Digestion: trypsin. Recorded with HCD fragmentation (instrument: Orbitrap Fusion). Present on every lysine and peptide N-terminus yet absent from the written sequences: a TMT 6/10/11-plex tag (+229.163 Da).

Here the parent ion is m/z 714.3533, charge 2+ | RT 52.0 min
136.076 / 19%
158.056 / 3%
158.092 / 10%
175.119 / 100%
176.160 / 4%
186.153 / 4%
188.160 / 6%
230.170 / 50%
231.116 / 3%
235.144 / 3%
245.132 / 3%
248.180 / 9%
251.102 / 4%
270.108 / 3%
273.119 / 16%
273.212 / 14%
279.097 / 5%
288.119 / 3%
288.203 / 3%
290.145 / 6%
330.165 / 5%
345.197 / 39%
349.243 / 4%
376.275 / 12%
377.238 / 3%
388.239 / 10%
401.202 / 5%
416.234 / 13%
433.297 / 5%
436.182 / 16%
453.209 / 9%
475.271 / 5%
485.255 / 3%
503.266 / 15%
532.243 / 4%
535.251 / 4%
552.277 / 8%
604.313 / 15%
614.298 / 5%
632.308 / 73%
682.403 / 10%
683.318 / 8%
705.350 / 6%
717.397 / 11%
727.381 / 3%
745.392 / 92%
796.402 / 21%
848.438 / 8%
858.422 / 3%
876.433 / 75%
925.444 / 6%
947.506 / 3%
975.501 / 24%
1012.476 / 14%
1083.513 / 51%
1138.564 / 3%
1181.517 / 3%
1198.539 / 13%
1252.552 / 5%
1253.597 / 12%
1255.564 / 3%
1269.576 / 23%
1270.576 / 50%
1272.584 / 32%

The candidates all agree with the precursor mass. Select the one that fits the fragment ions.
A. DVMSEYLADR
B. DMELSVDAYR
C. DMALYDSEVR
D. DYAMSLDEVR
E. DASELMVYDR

E
Matching b and y ions: 6 for A, 4 for B, 4 for C, 4 for D and 18 for E.

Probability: 99%
Peak labels:
* 136.076 = imm(Y)
* 158.092 = y1-NH3+
* 175.119 = y1+
* 230.170 = whole tag
* 231.116 = internal MV
* 245.132 = internal LM
* 251.102 = internal YD-CO
* 270.108 = internal ASE-H2O
* 273.119 = y2-NH3+
* 279.097 = internal YD
* 288.119 = internal ASE
* 290.145 = y2+
* 330.165 = internal SEL
* 345.197 = b1+
* 388.239 = a2+
* 401.202 = internal ASEL
* 416.234 = b2+
* 436.182 = y3-NH3+
* 453.209 = y3+
* 475.271 = a3+
* 485.255 = b3-H2O+
* 503.266 = b3+
* 535.251 = y4-NH3+
* 552.277 = y4+
* 604.313 = a4+
* 614.298 = b4-H2O+
* 632.308 = b4+
* 683.318 = y5+
* 705.350 = parent-H2O++
* 717.397 = a5+
* 727.381 = b5-H2O+
* 745.392 = b5+
* 796.402 = y6+
* 848.438 = a6+
* 858.422 = b6-H2O+
* 876.433 = b6+
* 925.444 = y7+
* 947.506 = a7+
* 975.501 = b7+
* 1012.476 = y8+
* 1083.513 = y9+
* 1138.564 = b8+
* 1253.597 = b9+